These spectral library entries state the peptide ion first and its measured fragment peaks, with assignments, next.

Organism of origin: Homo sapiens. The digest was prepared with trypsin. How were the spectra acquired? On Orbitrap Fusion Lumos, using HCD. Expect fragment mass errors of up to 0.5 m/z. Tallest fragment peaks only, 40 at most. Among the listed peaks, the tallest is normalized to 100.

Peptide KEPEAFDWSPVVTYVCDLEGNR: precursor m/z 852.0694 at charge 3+
1. Peak: 169.02 / 28.21
2. Peak: 175.13 / 32.91 [y1]
3. Peak: 197.15 / 28.19
4. Peak: 201.21 / 26.42
5. Peak: 244.13 / 25.04
6. Peak: 258.14 / 26.93 [b2]
7. Peak: 346.14 / 32.91 [y3]
8. Peak: 588.31 / 40.84 [y5]
9. Peak: 589.40 / 22.62
10. Peak: 690.42 / 22.94
11. Peak: 703.36 / 40.27 [y6]
12. Peak: 731.66 / 31.87
13. Peak: 803.47 / 33.98
14. Peak: 806.42 / 85.80 [y7]
15. Peak: 807.37 / 43.76 [y7 iso1]
16. Peak: 808.29 / 35.80
17. Peak: 809.52 / 22.70
18. Peak: 829.93 / 26.10
19. Peak: 831.07 / 25.65
20. Peak: 843.04 / 27.47
21. Peak: 905.45 / 100.00 [y8]
22. Peak: 906.43 / 37.13 [y8 iso1]
23. Peak: 907.41 / 29.94
24. Peak: 911.53 / 25.43
25. Peak: 980.47 / 24.15
26. Peak: 1003.71 / 36.81
27. Peak: 1051.70 / 22.88
28. Peak: 1068.53 / 65.32 [y9]
29. Peak: 1069.53 / 43.64 [y9 iso1]
30. Peak: 1090.48 / 46.05 [b9]
31. Peak: 1105.58 / 29.99
32. Peak: 1106.69 / 31.06
33. Peak: 1132.73 / 26.53
34. Peak: 1164.61 / 35.49
35. Peak: 1165.61 / 23.67
36. Peak: 1169.62 / 74.08 [y10]
37. Peak: 1170.60 / 47.62 [y10 iso1]
38. Peak: 1268.60 / 33.54 [y11]
39. Peak: 1286.61 / 25.43 [b11]
40. Peak: 1287.61 / 24.71 [b11 iso1]
Confidence: high

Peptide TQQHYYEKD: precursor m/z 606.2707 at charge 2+
1. Peak: 119.02 / 20.97
2. Peak: 129.16 / 100.00
3. Peak: 195.11 / 17.23
4. Peak: 230.12 / 43.44 [b2]
5. Peak: 240.20 / 26.76
6. Peak: 262.16 / 40.07 [y2]
7. Peak: 358.13 / 12.52 [b3]
8. Peak: 391.19 / 10.98 [y3]
9. Peak: 482.96 / 8.25
10. Peak: 491.88 / 7.90 [y7++]
11. Peak: 495.13 / 13.83 [b4]
12. Peak: 530.59 / 8.11
13. Peak: 539.61 / 7.81 [b8++]
14. Peak: 547.00 / 19.95
15. Peak: 554.21 / 10.09 [y4]
16. Peak: 555.17 / 9.22
17. Peak: 569.81 / 10.34
18. Peak: 570.84 / 9.01
19. Peak: 579.91 / 11.34
20. Peak: 588.31 / 29.52
21. Peak: 593.33 / 11.54
22. Peak: 597.25 / 29.73 [p-H2O++]
23. Peak: 598.13 / 11.86
24. Peak: 658.36 / 26.17 [b5]
25. Peak: 659.51 / 9.16 [b5 iso1]
26. Peak: 704.37 / 11.47
27. Peak: 717.35 / 14.09 [y5]
28. Peak: 721.24 / 8.91
29. Peak: 821.45 / 23.72 [b6]
30. Peak: 822.47 / 11.61 [b6 iso1]
31. Peak: 854.35 / 24.40 [y6]
32. Peak: 855.35 / 12.46 [y6 iso1]
33. Peak: 922.40 / 8.81 [a7]
34. Peak: 950.46 / 59.93 [b7]
35. Peak: 951.41 / 30.64 [b7 iso1]
36. Peak: 964.53 / 8.56
37. Peak: 965.49 / 12.55
38. Peak: 966.42 / 9.67
39. Peak: 982.40 / 26.76 [y7]
40. Peak: 983.45 / 9.77 [y7 iso1]
Confidence: high

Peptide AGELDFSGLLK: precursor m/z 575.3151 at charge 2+
1. Peak: 120.14 / 32.72 [imm(F)]
2. Peak: 129.10 / 70.22 [b2]
3. Peak: 130.14 / 21.15
4. Peak: 136.03 / 14.81
5. Peak: 147.14 / 19.81 [y1]
6. Peak: 159.08 / 16.23
7. Peak: 175.08 / 14.90
8. Peak: 183.11 / 15.22
9. Peak: 187.12 / 27.39
10. Peak: 199.19 / 19.97
11. Peak: 207.13 / 42.86
12. Peak: 229.12 / 17.79
13. Peak: 235.17 / 23.66
14. Peak: 258.15 / 70.16 [b3]
15. Peak: 260.19 / 23.08 [y2]
16. Peak: 261.11 / 19.11
17. Peak: 315.08 / 14.77
18. Peak: 343.24 / 17.98 [a4]
19. Peak: 348.21 / 20.61
20. Peak: 349.18 / 24.74
21. Peak: 373.13 / 14.87
22. Peak: 430.30 / 16.27 [y4]
23. Peak: 462.16 / 25.36
24. Peak: 476.22 / 16.20
25. Peak: 517.31 / 28.39 [y5]
26. Peak: 518.24 / 15.52
27. Peak: 545.34 / 15.76
28. Peak: 547.29 / 14.55
29. Peak: 557.31 / 32.93
30. Peak: 558.26 / 17.38
31. Peak: 571.43 / 32.52
32. Peak: 572.36 / 18.75
33. Peak: 664.38 / 46.15 [y6]
34. Peak: 665.43 / 17.44 [y6 iso1]
35. Peak: 676.39 / 14.39
36. Peak: 779.43 / 100.00 [y7]
37. Peak: 780.41 / 40.24 [y7 iso1]
38. Peak: 892.54 / 63.34 [y8]
39. Peak: 893.59 / 26.38 [y8 iso1]
40. Peak: 914.61 / 21.08
Confidence: high